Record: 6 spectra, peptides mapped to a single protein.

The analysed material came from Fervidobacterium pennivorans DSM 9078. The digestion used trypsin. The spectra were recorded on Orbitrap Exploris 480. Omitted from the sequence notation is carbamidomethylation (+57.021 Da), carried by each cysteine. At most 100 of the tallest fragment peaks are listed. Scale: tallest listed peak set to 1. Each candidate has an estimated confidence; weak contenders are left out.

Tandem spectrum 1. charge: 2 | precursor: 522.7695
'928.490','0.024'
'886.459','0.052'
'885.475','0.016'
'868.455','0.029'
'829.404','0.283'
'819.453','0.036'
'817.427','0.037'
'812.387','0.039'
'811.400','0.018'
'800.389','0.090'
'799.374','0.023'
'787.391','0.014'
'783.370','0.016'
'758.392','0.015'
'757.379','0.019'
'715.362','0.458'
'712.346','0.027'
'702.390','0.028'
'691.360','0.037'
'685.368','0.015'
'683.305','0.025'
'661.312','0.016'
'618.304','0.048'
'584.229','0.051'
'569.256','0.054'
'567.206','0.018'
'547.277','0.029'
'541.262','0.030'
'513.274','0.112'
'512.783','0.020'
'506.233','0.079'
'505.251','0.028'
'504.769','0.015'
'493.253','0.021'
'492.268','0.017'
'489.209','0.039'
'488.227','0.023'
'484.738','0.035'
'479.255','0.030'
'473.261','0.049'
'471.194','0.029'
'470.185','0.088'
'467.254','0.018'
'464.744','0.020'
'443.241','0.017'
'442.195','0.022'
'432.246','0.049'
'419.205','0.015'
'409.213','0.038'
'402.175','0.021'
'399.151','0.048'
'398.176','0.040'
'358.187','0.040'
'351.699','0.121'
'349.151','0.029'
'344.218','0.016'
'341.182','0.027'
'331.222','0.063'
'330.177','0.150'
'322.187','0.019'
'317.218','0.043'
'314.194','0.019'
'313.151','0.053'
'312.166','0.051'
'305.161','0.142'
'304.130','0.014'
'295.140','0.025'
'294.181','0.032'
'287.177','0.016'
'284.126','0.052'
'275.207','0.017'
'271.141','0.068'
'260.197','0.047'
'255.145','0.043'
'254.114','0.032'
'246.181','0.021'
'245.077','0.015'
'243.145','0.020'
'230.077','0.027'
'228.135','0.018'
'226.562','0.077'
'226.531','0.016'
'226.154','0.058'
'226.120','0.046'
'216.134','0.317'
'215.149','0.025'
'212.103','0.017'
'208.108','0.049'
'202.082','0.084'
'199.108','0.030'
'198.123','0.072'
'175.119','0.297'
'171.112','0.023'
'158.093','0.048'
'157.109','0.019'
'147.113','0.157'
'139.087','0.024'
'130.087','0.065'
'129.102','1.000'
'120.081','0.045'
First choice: SKNPADDAVK (0.99)
Fragment assignments: 147.113 -> y1, 246.181 -> y2, 317.218 -> y3, 432.246 -> y4, 547.277 -> y5, 618.304 -> y6, 715.362 -> y7, 358.187 -> y7²⁺, 829.404 -> y8, 479.255 -> y9²⁺, 216.134 -> b2, 330.177 -> b3, 129.102 -> y1-H2O, 130.087 -> y1-NH3, 811.400 -> y8-H2O, 198.123 -> b2-H2O, 199.108 -> b2-NH3, 312.166 -> b3-H2O, 313.151 -> b3-NH3, 284.126 -> int(PAD), 399.151 -> int(PADD), 470.185 -> int(PADDA), 569.256 -> int(PADDAV)

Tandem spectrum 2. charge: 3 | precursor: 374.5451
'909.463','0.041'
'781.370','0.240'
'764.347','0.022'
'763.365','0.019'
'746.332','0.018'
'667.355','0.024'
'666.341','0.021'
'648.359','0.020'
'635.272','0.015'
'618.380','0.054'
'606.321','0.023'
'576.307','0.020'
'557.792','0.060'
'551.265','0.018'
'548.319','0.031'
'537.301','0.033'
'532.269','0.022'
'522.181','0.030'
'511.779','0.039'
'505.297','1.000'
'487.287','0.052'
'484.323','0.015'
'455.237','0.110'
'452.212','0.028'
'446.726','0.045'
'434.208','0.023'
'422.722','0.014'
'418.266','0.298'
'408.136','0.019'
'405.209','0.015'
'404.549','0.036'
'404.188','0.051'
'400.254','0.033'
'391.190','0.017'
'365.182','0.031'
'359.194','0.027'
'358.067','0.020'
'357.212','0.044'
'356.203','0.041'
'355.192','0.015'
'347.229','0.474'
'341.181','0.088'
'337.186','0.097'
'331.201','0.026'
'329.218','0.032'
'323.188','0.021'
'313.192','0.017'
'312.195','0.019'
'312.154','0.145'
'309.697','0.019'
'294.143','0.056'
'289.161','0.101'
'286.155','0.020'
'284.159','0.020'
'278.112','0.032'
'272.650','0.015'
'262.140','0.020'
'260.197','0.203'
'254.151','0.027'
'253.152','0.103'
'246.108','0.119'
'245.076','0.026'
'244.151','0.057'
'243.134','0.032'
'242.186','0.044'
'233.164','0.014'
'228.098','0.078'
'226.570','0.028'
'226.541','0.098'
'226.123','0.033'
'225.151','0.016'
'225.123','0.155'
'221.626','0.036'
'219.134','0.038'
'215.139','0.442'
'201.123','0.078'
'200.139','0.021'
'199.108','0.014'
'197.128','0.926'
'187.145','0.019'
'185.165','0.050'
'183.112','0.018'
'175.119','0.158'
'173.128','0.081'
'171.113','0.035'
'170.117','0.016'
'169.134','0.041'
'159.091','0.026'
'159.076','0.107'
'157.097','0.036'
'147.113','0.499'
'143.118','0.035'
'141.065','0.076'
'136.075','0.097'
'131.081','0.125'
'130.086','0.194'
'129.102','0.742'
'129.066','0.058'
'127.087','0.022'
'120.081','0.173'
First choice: VLKDEYNLK (0.99)
Fragment assignments: 147.113 -> y1, 260.197 -> y2, 537.301 -> y4, 666.341 -> y5, 781.370 -> y6, 391.190 -> y6²⁺, 909.463 -> y7, 455.237 -> y7²⁺, 511.779 -> y8²⁺, 129.102 -> y1-H2O, 130.086 -> y1-NH3, 242.186 -> y2-H2O, 357.212 -> y3-NH3, 763.365 -> y6-H2O, 764.347 -> y6-NH3, 446.726 -> y7-NH3²⁺, 284.159 -> b5-H2O²⁺, 185.165 -> a2, 136.075 -> Imm-Y

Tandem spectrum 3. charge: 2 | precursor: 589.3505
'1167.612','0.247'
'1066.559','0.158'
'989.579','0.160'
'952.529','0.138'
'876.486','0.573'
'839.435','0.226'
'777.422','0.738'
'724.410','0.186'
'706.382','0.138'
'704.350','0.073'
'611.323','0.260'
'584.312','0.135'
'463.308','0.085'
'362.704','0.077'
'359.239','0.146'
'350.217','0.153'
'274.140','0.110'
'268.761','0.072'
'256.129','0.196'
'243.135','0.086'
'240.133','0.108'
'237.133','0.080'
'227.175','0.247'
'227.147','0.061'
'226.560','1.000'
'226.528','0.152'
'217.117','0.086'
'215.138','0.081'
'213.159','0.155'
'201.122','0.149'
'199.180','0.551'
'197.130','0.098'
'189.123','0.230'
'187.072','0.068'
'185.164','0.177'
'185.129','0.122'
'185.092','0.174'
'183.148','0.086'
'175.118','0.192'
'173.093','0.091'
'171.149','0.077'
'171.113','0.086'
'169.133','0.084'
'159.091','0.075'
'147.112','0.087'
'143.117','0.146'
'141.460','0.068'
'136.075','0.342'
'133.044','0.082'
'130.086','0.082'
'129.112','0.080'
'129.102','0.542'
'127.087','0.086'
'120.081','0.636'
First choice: VHLIENAVLVA (0.99)
Fragment assignments: 189.123 -> y2, 237.133 -> b2, 350.217 -> b3, 463.308 -> b4, 706.382 -> b6, 777.422 -> b7, 876.486 -> b8, 989.579 -> b9, 171.113 -> y2-H2O

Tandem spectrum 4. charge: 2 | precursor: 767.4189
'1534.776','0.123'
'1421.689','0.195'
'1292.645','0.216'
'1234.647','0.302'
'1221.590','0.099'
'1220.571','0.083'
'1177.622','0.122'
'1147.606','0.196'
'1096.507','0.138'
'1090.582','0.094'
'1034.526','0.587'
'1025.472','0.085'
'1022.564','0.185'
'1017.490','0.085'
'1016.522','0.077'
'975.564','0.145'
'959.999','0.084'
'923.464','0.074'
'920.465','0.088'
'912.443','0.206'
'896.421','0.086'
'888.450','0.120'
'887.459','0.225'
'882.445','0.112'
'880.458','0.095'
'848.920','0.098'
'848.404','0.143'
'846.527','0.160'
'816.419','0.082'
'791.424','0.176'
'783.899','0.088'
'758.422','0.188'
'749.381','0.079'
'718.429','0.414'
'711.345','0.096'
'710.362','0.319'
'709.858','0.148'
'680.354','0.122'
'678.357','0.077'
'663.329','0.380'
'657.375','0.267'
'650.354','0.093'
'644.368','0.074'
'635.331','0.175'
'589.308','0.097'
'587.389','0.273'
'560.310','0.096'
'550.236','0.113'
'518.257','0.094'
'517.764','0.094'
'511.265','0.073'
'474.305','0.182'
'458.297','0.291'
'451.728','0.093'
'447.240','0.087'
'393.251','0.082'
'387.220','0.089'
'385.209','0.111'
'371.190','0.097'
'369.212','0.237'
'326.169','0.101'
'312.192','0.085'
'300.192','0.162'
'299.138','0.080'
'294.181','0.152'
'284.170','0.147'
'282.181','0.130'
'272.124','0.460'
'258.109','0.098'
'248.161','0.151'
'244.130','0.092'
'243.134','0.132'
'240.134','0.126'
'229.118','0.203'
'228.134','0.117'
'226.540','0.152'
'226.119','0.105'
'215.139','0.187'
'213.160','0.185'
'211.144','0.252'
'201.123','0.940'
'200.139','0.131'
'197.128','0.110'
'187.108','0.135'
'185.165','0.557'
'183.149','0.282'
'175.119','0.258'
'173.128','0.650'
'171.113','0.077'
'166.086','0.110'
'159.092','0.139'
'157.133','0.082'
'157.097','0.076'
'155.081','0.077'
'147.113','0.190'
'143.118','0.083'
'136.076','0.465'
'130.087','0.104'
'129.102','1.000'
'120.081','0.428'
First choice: SLVSIFETPLYHK (0.99)
Fragment assignments: 147.113 -> y1, 284.170 -> y2, 447.240 -> y3, 560.310 -> y4, 657.375 -> y5, 758.422 -> y6, 887.459 -> y7, 1034.526 -> y8, 517.764 -> y8²⁺, 1147.606 -> y9, 1234.647 -> y10, 201.123 -> b2, 300.192 -> b3, 387.220 -> b4, 129.102 -> y1-H2O, 130.087 -> y1-NH3, 1016.522 -> y8-H2O, 1017.490 -> y8-NH3, 282.181 -> b3-H2O, 369.212 -> b4-H2O, 173.128 -> a2, 294.181 -> int(TPL-H2O), 312.192 -> int(TPL), 511.265 -> int(PLYH), 120.081 -> Imm-F, 136.076 -> Imm-Y

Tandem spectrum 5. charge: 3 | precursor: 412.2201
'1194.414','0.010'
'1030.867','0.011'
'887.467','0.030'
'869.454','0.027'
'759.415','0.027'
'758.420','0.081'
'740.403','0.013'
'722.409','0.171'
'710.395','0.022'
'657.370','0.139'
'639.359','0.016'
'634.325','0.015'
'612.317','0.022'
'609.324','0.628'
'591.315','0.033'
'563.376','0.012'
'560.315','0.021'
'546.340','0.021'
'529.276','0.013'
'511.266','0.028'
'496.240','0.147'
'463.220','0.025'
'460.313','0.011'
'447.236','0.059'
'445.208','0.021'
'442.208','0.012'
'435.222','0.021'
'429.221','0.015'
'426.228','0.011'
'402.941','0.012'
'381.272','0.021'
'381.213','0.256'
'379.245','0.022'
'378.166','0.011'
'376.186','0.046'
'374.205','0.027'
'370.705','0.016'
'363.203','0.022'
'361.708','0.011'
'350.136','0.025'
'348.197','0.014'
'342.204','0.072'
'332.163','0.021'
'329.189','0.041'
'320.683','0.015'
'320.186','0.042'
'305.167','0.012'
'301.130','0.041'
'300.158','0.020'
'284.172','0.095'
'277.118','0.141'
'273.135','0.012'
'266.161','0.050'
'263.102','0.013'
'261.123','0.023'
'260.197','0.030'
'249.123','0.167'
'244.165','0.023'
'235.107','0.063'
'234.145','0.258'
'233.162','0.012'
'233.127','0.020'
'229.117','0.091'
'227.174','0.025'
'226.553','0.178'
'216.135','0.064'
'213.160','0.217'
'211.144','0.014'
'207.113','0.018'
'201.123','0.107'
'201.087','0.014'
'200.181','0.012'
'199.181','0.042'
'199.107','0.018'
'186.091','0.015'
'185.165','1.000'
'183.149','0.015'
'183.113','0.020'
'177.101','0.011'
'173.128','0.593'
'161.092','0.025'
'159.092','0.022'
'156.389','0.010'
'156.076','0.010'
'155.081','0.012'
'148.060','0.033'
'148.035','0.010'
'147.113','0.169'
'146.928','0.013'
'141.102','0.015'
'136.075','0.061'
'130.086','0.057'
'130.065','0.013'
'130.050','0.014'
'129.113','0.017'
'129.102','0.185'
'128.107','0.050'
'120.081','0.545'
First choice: SIFETPLYHK (0.99)
Fragment assignments: 147.113 -> y1, 284.172 -> y2, 447.236 -> y3, 560.315 -> y4, 657.370 -> y5, 329.189 -> y5²⁺, 758.420 -> y6, 887.467 -> y7, 201.123 -> b2, 348.197 -> b3, 129.102 -> y1-H2O, 130.086 -> y1-NH3, 266.161 -> y2-H2O, 429.221 -> y3-H2O, 740.403 -> y6-H2O, 370.705 -> y6-H2O²⁺, 869.454 -> y7-H2O, 435.222 -> y7-H2O²⁺, 183.113 -> b2-H2O, 173.128 -> a2, 374.205 -> int(PLY), 378.166 -> int(FET), 511.266 -> int(PLYH), 120.081 -> Imm-F, 136.075 -> Imm-Y

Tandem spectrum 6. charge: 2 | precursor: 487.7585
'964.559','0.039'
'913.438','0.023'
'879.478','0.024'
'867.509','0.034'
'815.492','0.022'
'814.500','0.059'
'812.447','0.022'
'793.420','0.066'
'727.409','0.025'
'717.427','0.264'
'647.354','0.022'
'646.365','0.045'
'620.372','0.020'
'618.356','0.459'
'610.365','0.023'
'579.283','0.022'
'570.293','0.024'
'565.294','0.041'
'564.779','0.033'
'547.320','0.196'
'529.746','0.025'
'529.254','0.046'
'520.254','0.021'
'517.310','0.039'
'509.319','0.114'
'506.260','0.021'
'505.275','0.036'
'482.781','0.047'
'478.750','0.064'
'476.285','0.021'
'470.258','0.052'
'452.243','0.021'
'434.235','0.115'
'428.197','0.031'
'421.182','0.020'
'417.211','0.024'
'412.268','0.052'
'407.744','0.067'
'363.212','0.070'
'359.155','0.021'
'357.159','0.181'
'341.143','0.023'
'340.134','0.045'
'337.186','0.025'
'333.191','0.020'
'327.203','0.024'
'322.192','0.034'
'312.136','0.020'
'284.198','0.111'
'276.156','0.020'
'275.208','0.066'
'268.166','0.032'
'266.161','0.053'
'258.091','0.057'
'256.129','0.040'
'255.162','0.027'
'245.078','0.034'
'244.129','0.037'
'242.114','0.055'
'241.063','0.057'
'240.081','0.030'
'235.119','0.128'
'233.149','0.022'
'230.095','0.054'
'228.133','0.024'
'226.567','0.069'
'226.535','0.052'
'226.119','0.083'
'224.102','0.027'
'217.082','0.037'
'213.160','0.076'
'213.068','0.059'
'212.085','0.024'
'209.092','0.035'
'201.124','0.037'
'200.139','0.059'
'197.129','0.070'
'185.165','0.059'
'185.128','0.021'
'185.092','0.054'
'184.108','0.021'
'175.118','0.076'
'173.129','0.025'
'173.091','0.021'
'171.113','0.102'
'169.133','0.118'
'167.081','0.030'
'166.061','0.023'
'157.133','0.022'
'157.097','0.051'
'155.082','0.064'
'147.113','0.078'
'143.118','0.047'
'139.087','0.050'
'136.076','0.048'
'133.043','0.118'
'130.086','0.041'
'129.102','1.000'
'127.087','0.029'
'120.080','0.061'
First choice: CPVALTSRA (0.99)
Fragment assignments: 333.191 -> y3, 434.235 -> y4, 547.320 -> y5, 618.356 -> y6, 717.427 -> y7, 407.744 -> y8²⁺, 258.091 -> b2, 357.159 -> b3, 428.197 -> b4, 417.211 -> y4-NH3, 240.081 -> b2-H2O, 133.043 -> a1, 230.095 -> a2, 478.750 -> precursor-H2O²⁺, 268.166 -> int(PVA), 284.198 -> int(VAL)

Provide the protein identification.
Phosphotransacetylase (Ferpe_0345, H9UAE3).

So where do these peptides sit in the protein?
SKNPADDAVK (72-81), VLKDEYNLK (105-113), SLVSIFETPLYHK (119-131), SIFETPLYHK (122-131), VHLIENAVLVA (150-160), CPVALTSRA (270-278).

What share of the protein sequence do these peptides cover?
52 of 296 residues (18%).